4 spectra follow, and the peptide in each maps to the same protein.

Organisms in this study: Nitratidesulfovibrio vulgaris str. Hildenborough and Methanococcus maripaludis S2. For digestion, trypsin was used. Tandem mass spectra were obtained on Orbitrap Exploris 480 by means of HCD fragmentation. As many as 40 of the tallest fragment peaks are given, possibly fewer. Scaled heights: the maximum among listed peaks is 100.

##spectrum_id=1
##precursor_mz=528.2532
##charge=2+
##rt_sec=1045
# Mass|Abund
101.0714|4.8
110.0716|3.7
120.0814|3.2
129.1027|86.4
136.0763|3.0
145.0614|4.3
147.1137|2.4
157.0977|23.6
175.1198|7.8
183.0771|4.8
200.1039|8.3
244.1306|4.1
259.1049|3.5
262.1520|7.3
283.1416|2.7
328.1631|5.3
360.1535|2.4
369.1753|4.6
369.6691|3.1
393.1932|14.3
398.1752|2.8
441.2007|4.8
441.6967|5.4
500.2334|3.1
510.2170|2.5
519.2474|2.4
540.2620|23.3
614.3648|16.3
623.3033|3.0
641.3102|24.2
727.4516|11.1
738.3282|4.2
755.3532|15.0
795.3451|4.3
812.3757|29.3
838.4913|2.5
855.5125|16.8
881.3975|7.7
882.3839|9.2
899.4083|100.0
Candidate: GVSGNTFMSR - 99%
Assigned peaks:
  120.0814 Imm-F
  129.1027 a(2)
  145.0614 int SG
  157.0977 b(2)
  175.1198 y(1)
  244.1306 b(3)
  259.1049 int SGN
  262.1520 y(2)
  283.1416 b(4)-H2O
  360.1535 int SGNT
  369.1753 y(6)-H2O 2+
  369.6691 y(6)-NH3 2+
  393.1932 y(3)
  398.1752 y(7)-NH3 2+
  441.2007 y(8)-H2O 2+
  441.6967 y(8)-NH3 2+
  519.2474 precursor-H2O 2+
  540.2620 y(4)
  623.3033 y(5)-H2O
  641.3102 y(5)
  738.3282 y(6)-NH3
  755.3532 y(6)
  795.3451 y(7)-NH3
  812.3757 y(7)
  882.3839 y(8)-NH3
  899.4083 y(8)

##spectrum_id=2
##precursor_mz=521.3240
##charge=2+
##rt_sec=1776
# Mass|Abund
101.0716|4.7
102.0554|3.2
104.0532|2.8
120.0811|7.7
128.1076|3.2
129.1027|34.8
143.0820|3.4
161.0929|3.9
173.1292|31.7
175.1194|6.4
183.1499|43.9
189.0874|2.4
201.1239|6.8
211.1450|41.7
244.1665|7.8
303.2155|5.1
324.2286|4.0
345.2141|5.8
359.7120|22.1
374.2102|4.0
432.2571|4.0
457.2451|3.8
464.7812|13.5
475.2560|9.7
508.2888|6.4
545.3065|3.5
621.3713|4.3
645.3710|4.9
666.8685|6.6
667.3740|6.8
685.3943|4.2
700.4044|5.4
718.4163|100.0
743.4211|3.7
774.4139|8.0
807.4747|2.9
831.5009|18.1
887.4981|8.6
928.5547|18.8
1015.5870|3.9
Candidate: IPLPLYTPK - 99%
Assigned peaks:
  129.1027 y(1)-H2O
  183.1499 a(2)
  211.1450 b(2)
  244.1665 y(2)
  324.2286 b(3)
  345.2141 y(3)
  359.7120 y(6) 2+
  374.2102 int PLY
  464.7812 y(8) 2+
  475.2560 int PLYT
  685.3943 int PLPLYT
  700.4044 y(6)-H2O
  718.4163 y(6)
  831.5009 y(7)
  928.5547 y(8)

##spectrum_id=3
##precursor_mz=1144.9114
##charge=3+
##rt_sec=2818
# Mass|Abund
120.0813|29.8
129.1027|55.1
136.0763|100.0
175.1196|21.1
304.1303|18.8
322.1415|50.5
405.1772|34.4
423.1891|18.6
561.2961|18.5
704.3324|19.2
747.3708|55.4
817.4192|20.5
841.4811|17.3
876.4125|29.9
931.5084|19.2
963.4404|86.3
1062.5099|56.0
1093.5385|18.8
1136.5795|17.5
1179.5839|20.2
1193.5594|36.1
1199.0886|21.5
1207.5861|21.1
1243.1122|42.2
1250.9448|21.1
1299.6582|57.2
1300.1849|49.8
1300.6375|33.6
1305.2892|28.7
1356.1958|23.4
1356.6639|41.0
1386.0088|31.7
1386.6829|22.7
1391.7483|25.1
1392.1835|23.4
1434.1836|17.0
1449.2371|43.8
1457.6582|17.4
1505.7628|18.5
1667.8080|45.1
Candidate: YSATIDAILAQTGFNKAPLTYMVSEGEVEGTR - 99%
Assigned peaks:
  120.0813 Imm-F
  136.0763 Imm-Y
  175.1196 y(1)
  304.1303 b(3)-H2O
  322.1415 b(3)
  405.1772 b(4)-H2O
  423.1891 b(4)
  561.2961 y(5)
  704.3324 b(7)-H2O
  747.3708 y(7)
  817.4192 b(8)-H2O
  876.4125 y(8)
  963.4404 y(9)
  1062.5099 y(10)
  1193.5594 y(11)
  1199.0886 y(22)-NH3 2+
  1207.5861 y(22) 2+
  1243.1122 y(23) 2+
  1299.6582 y(24) 2+
  1356.1958 y(25) 2+
  1449.2371 y(27) 2+
  1457.6582 y(13)
  1505.7628 y(28) 2+
  1667.8080 y(15)

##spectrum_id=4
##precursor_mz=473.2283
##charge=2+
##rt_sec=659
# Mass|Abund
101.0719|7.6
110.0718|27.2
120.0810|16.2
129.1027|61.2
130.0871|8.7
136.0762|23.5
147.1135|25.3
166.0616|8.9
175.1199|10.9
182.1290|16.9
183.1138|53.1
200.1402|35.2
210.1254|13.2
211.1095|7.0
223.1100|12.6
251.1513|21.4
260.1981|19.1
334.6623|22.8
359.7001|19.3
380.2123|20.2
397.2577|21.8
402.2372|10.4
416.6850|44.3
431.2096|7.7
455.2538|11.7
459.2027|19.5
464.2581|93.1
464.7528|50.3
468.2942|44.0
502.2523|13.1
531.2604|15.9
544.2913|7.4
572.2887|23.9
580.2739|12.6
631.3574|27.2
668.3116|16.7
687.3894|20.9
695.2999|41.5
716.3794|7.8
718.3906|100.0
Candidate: LHDFEER - 95%
Assigned peaks:
  110.0718 Imm-H
  120.0810 Imm-F
  175.1199 y(1)
  251.1513 b(2)
  416.6850 y(6) 2+
  580.2739 y(4)
  695.2999 y(5)
Another precursor seems to contribute: QVSYAHLK, charge 2, m/z 473.26; its peaks: y(1) 147.1135, y(2) 260.1981, y(3) 397.2577, y(4) 468.2942, y(5) 631.3574, y(6) 718.3906

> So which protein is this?
Lipoprotein, putative (DVU_1758, Q72B78, Nitratidesulfovibrio vulgaris).

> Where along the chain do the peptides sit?
GVSGNTFMSR (25-34), YSATIDAILAQTGFNKAPLTYMVSEGEVEGTR (49-80), LHDFEER (175-181), IPLPLYTPK (223-231).

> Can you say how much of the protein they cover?
The sequence coverage is 58 of 235 residues, equal to 25%.